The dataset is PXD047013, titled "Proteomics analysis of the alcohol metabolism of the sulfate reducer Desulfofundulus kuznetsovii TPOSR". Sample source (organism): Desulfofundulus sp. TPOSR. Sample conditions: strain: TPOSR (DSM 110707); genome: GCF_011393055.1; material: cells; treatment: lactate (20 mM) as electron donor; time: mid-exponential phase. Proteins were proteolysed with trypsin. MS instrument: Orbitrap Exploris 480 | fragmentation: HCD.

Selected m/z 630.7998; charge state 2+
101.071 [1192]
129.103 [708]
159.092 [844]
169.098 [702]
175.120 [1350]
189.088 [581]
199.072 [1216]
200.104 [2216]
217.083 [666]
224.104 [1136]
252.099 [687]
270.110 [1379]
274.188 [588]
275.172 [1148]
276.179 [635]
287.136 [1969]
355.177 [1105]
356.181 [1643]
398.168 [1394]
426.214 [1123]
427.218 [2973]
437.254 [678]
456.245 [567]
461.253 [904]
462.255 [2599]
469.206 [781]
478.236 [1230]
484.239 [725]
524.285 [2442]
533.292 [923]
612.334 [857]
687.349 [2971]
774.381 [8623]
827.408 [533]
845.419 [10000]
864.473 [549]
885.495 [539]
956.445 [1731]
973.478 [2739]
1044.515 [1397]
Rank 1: ESAQASYSYVR
Conf.: confident
Modified residues: none
Elemental formula: C54H81N15O20
Precursor mass error: +5.4 ppm
Intensity explained: 69%
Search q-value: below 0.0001
Residues the ladder does not order: E1-S2
Peaks accounted for: 845.419 -> y_7+, 774.381 -> y_6+, 687.349 -> y_5+, 973.478 -> y_8+, 524.285 -> y_4+, 200.104 -> int AQ, 287.136 -> int SAQ, 956.445 -> y_8-NH3+, 1044.515 -> y_9+, 398.168 -> b_4-H2O+, 270.110 -> b_3-H2O+, 175.120 -> y_1+, 478.236 -> y_8-H2O++, 199.072 -> b_2-H2O+, 101.071 -> imm Q, 469.206 -> b_5-H2O+, 437.254 -> y_3+, 217.083 -> b_2+, 274.188 -> y_2+, 189.088 -> a_2+, 827.408 -> y_7-H2O+